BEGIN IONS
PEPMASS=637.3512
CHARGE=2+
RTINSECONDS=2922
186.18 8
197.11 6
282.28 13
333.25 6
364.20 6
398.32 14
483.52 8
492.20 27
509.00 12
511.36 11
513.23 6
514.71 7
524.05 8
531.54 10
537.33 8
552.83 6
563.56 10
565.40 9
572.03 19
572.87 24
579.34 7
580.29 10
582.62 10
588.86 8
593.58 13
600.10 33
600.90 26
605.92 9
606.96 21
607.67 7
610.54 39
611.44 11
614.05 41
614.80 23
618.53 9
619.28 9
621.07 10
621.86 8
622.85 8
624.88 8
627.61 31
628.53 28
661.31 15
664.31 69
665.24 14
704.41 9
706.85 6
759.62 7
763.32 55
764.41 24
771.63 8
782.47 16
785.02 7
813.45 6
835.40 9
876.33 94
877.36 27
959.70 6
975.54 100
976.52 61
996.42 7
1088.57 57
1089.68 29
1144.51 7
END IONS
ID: (cam)-KLVIVGDGAC(cam)GK, probability 80%; or K(cam)LVIVGDGAC(cam)GK, probability 10%
The peaks do not settle the modification site.
Measured neutral mass: 1272.688 Da
What each peak is (best match):
y10: 975.54
y9: 876.33
y7: 664.31
y10 iso1: 976.52
y11: 1088.57
y8: 763.32
b5: 610.54
y11 iso1: 1089.68
y5: 492.20
y9 iso1: 877.36
y8 iso1: 764.41
b7: 782.47
b3: 398.32
y7 iso1: 665.24
b2-NH3: 282.28
b5 iso1: 611.44
b4: 511.36
y3: 364.20

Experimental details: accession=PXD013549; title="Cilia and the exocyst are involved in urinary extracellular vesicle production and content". This sample is of Canis lupus familiaris origin. Protein digestion was performed with trypsin. Which instrument? LTQ Orbitrap Elite. Expect fragment mass errors of up to 0.5 m/z.